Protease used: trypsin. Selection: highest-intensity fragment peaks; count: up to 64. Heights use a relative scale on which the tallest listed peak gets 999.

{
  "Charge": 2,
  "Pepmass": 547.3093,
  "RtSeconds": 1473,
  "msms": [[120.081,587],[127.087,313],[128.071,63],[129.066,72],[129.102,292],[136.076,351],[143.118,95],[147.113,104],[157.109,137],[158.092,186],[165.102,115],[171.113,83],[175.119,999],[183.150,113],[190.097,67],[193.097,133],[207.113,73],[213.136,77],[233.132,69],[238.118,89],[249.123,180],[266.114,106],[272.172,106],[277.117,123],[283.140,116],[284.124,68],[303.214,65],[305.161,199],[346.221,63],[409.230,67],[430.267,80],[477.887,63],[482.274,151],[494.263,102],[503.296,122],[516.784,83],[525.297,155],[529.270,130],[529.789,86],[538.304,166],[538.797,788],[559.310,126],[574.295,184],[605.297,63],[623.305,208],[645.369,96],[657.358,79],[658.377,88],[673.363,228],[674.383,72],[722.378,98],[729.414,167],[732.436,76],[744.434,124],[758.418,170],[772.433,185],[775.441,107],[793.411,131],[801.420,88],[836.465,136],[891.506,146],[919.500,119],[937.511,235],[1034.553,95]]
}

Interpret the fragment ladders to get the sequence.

The precursor is at m/z 547.3093, its charge is 2+, and its neutral mass is 1092.604 Da.

y ladder (C-terminus first), start = water + proton (19.018):
y1 175.119: +156.101 = R
y ion 836.465: +661.346 = an unresolved gap
y ion 937.511: +101.046 = T
From the end of the y ladder to the whole peptide (MH+): 156.10 = R

Stepping through the b ions from the N-terminus, beginning from a proton (1.007):
b ion 574.295: +573.288 = an unresolved gap
b ion 673.363: +99.068 = V
b ion 772.433: +99.070 = V
b ion 919.500: +147.067 = F
MH+ - H2O - last b ion: 156.10 = R

Across the two ladders, b 574.295 to the complement of y 836.465: 316.14 = an unresolved gap

Together the steps give RT(316.14 Da)VVFR, with each open stretch written as its mass.

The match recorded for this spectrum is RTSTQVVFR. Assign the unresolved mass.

STQ accounts for the 316.14 gap (calc. 316.138).
Its calculated mass is 1092.604 Da, and the precursor gives 1092.604.

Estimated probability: 99%
Peak annotations: 175.119 [y_1] | 538.797 [prec-NH3++] | 120.081 [imm. F] | 937.511 [y_8] | 673.363 [b_6] | 305.161 [y_2-NH3] | 158.092 [y_1-NH3] | 772.433 [b_7] | 574.295 [b_5] | 538.304 [prec-H2O++] | 891.506 [a_8] | 157.109 [y_1-H2O] | 836.465 [y_7] | 744.434 [a_7] | 503.296 [y_4-NH3] | 919.500 [b_8] | 645.369 [a_6]